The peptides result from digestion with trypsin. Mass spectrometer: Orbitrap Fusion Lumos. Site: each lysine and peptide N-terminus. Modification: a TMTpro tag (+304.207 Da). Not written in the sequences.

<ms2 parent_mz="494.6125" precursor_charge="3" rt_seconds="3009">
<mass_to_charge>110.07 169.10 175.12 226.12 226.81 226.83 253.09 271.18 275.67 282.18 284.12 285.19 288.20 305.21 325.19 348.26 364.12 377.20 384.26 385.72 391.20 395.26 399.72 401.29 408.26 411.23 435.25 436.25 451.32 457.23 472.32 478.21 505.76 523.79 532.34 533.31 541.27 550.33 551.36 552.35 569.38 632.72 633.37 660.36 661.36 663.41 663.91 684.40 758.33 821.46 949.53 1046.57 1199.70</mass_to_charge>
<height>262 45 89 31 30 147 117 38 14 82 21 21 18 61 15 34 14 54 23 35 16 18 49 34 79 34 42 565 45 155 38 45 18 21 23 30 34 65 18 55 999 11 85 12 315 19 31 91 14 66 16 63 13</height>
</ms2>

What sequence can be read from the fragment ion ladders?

The precursor appears at m/z 494.6125 with charge 3+; its neutral mass is 1480.816 Da.

y ladder, read from the C-terminal end, beginning with water plus a proton (19.018):
y1 175.12: +156.10 = R
y2 288.20: +113.08 = L/I
y3 401.29: +113.09 = L/I
y4 472.32: +71.03 = A
y5 569.38: +97.06 = P
y6 684.40: +115.02 = D
y7 821.46: +137.06 = H
y8 949.53: +128.07 = Q
y9 1046.57: +97.04 = P
Delta (MH+ - last y): 435.25 = M with the terminal +304.21

b series, reading in from the N-terminus, initial value a proton (1.007):
b1 436.25: +435.24 = M with the terminal +304.21
b2 533.31: +97.06 = P
b3 661.36: +128.05 = Q

The matched peptide is MPQHDPALLR, calculated mass 1480.815 Da. Telling L from I takes more than these masses.

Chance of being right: 99%
Fragment matches:
| m/z | ion |
|---|---|
| 569.38 | y5 |
| 436.25 | b1 |
| 661.36 | b3 |
| 110.07 | imm(H) |
| 457.23 | b5++ |
| 253.09 | int HD |
| 684.40 | y6 |
| 175.12 | y1 |
| 633.37 | a3 |
| 282.18 | int PAL |
| 408.26 | a1 |
| 821.46 | y7 |
| 1046.57 | y9 |
| 305.21 | cleaved tag |
| 552.35 | y5-NH3 |
| 399.72 | b4++ |
| 478.21 | int PQHD |
| 169.10 | int PA |
| 472.32 | y4 |
| 271.18 | y2-NH3 |
| 411.23 | y7++ |
| 401.29 | y3 |
| 541.27 | b7++ |
| 226.12 | int PQ |
| 533.31 | b2 |
| 384.26 | y3-NH3 |
| 523.79 | y9++ |
| 285.19 | y5++ |
| 284.12 | int DPA |
| 288.20 | y2 |
| 395.26 | int PALL |
| 505.76 | b6++ |
| 949.53 | y8 |
| 391.20 | b4-NH3++ |